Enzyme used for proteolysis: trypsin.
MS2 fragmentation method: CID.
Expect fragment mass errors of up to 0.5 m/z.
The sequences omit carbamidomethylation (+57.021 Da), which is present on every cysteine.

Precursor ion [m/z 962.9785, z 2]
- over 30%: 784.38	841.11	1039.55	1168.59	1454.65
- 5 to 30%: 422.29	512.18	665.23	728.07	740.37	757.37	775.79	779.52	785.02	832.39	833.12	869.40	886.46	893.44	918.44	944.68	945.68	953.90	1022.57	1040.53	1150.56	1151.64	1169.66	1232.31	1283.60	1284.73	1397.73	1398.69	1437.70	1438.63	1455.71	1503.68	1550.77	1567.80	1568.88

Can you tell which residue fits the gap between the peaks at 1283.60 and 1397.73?
The peaks are 114.13 apart, matching asparagine (N) with residue mass 114.04.

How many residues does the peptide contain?
16 residues in total.

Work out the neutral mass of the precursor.
1923.942 Da; that is (m/z − 1.00728) times 2.

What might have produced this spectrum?
LMILGNDEPYNNEFKK (prob. 99%)

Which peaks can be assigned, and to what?
422.29 is y3, 728.07 is y12 2+, 740.37 is b7-NH3, 757.37 is b7, 779.52 is y6, 784.38 is y13 2+, 841.11 is y14 2+, 869.40 is b8-NH3, 886.46 is b8, 953.90 is parent-H2O 2+, 1022.57 is y8-NH3, 1039.55 is y8, 1040.53 is y8 13C, 1150.56 is y9-H2O, 1151.64 is y9-H2O 13C, 1168.59 is y9, 1169.66 is y9 13C, 1283.60 is y10, 1284.73 is y10 13C, 1397.73 is y11, 1398.69 is y11 13C, 1437.70 is y12-NH3, 1438.63 is y12-NH3 13C, 1454.65 is y12, 1455.71 is y12 13C, 1503.68 is b13, 1550.77 is y13-NH3, 1567.80 is y13, 1568.88 is y13 13C

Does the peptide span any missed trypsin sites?
Number missed: 1, directly after K15.

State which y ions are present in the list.
y3, y6, y8, y9, y10, y11, y12, y13 and y14.